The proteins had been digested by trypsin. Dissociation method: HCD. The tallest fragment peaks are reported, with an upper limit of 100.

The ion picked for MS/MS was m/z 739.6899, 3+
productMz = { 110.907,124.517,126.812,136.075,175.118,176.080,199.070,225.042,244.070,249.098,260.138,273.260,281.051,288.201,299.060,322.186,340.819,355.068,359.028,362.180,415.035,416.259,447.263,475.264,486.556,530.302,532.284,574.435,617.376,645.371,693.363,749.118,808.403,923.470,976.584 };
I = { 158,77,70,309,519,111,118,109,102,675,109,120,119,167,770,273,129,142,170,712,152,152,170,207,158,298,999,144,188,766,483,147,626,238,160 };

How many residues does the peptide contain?
It contains 19 residues.

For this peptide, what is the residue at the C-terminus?
Arginine, symbol R.

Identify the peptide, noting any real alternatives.
(pyro)-QHLLGLYDTAGQEDYNQLR - 99%

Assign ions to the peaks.
y(1) at 175.118, y(2) at 288.201, y(3) at 416.259, y(4) at 530.302, y(5) at 693.363, y(6) at 808.403, b(2) at 249.098, b(3) at 362.180, b(4) at 475.264, b(5) at 532.284, b(6) at 645.371, b(8) at 923.470, a(6) at 617.376, imm. Y at 136.075

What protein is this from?
Rho-related GTP-binding protein RhoJ (RHOJ, Q9H4E5), residues 68 to 86.

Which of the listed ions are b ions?
b2, b3, b4, b5, b6 and b8.